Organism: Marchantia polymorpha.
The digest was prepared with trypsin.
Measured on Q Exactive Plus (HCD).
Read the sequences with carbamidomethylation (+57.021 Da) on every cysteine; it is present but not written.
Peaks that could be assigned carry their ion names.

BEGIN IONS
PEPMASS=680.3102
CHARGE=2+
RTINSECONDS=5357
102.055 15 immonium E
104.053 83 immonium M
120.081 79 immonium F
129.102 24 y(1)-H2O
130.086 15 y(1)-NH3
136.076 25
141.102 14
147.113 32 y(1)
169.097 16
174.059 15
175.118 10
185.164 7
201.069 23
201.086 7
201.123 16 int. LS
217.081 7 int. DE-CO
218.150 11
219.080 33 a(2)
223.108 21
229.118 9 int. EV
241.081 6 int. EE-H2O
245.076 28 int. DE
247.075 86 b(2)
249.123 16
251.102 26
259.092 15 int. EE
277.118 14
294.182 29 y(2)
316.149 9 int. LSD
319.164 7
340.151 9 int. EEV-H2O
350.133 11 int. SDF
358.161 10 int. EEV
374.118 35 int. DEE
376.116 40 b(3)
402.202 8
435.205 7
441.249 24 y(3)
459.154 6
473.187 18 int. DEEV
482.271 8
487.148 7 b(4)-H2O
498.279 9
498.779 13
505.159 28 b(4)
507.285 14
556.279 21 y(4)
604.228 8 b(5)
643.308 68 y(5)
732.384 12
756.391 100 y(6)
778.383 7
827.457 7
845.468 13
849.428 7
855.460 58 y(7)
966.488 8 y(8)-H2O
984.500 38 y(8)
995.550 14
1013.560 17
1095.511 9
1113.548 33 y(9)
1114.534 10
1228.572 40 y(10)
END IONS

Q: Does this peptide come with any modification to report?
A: No modification to report.

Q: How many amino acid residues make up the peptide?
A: Peptide length = 11 residues.

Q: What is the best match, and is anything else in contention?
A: MDEEVLSDFFK, 99%

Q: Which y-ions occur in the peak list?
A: y1, y2, y3, y4, y5, y6, y7, y8, y9 and y10.

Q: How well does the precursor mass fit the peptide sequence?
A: The error is -0.4 ppm relative to the theoretical m/z of 680.3105.